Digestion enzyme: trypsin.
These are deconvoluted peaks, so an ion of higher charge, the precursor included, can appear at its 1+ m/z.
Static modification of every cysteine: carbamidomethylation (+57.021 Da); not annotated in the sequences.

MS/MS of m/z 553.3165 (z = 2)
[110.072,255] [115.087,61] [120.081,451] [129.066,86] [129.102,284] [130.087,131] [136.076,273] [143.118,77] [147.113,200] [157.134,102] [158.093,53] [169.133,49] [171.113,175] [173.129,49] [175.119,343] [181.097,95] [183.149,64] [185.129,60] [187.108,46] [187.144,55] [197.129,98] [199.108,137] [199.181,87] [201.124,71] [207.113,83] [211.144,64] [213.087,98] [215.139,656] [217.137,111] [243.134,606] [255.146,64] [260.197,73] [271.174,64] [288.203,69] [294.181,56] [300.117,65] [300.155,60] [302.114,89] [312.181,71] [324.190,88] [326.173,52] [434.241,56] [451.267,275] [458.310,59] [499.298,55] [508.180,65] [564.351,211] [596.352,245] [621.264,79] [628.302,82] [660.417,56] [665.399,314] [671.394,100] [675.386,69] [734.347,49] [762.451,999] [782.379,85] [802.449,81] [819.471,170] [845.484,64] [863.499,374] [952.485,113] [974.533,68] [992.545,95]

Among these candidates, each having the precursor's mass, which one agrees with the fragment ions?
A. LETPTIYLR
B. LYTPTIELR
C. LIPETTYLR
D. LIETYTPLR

Answer A: LETPTIYLR. Matched ions (b and y): 9 for A, 3 for B, 4 for C and 3 for D.

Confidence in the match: 99%
Fragment annotation: immonium Y 136.076, y1-NH3 158.093, int. TP-CO 171.113, y1 175.119, int. TP-H2O 181.097, int. TP 199.108, a2 215.139, b2 243.134, y2-NH3 271.174, y2 288.203, int. TPT 300.155, b3-H2O 326.173, y3-NH3 434.241, y3 451.267, y4 564.351, y5 665.399, y6 762.451, y7-H2O 845.484, y7 863.499, y8-H2O 974.533, y8 992.545